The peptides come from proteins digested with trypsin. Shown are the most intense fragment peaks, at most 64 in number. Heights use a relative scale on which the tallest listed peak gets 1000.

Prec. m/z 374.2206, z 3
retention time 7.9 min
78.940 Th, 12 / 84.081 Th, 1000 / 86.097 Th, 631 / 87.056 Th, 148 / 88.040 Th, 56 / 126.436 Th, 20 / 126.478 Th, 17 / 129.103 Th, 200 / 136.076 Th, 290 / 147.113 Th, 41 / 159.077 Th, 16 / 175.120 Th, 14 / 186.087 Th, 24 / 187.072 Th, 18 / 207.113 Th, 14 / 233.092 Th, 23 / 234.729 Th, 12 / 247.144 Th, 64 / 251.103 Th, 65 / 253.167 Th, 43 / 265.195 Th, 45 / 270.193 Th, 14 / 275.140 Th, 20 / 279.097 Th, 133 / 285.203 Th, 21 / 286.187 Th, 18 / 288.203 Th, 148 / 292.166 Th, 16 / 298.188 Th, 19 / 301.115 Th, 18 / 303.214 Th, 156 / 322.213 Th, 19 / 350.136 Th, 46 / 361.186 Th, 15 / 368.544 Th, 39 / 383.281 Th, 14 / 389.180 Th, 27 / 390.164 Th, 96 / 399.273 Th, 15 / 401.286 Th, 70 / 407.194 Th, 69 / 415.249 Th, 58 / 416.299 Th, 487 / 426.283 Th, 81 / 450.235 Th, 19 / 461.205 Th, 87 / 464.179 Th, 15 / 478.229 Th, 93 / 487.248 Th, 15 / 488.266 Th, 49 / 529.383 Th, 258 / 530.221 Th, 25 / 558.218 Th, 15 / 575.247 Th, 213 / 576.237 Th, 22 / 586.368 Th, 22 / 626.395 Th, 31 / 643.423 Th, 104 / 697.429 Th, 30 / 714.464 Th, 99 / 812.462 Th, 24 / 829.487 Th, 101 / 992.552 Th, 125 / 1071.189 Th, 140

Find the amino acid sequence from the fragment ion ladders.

The 3+ precursor at m/z 374.2206 corresponds to a neutral mass of 1119.640 Da.

Here is the y series, read from the C-terminus and starting from water plus a proton (19.018):
y1 147.113: +128.095 = K
y2 303.214: +156.101 = R
y3 416.299: +113.085 = L/I
y4 529.383: +113.084 = L/I
y5 643.423: +114.040 = N
y6 714.464: +71.041 = A
y7 829.487: +115.023 = D
y8 992.552: +163.065 = Y
From the end of the y ladder to the whole peptide (MH+): 128.10 = K

b series, read from the N-terminus, beginning at a proton (1.007):
b2 292.166: +291.159 = maybe K + Y; order not shown
b3 407.194: +115.028 = D
b4 478.229: +71.035 = A

The peptide assignment is KYDANLIRK, for which the calculated mass is 1119.640 Da. Note that the steps do not separate L from I.

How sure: 0.99
Labelled peaks: {"y1": 147.113, "y2": 303.214, "y3": 416.299, "y4": 529.383, "y4²⁺": 265.195, "y5": 643.423, "y5²⁺": 322.213, "y6": 714.464, "y7": 829.487, "y7²⁺": 415.249, "y8": 992.552, "b2": 292.166, "b3": 407.194, "b4": 478.229, "y1-H2O": 129.103, "y2-H2O": 285.203, "y2-NH3": 286.187, "y3-NH3": 399.273, "y5-NH3": 626.395, "y6-NH3": 697.429, "y7-NH3": 812.462, "y8-NH3²⁺": 488.266, "b2-NH3": 275.140, "b3-H2O": 389.180, "b3-NH3": 390.164, "b4-NH3": 461.205, "b5-NH3": 575.247, "a4": 450.235, "prec-NH3³⁺": 368.544, "internal DA-CO": 159.077, "internal AN": 186.087, "internal DA": 187.072, "internal YD-CO": 251.103, "internal IR": 270.193, "internal YD": 279.097, "internal DAN": 301.115, "internal YDA": 350.136, "internal YDAN": 464.179, "imm(K-NH3)": 84.081, "imm(L/I)": 86.097, "imm(N)": 87.056, "imm(D)": 88.040, "imm(Y)": 136.076}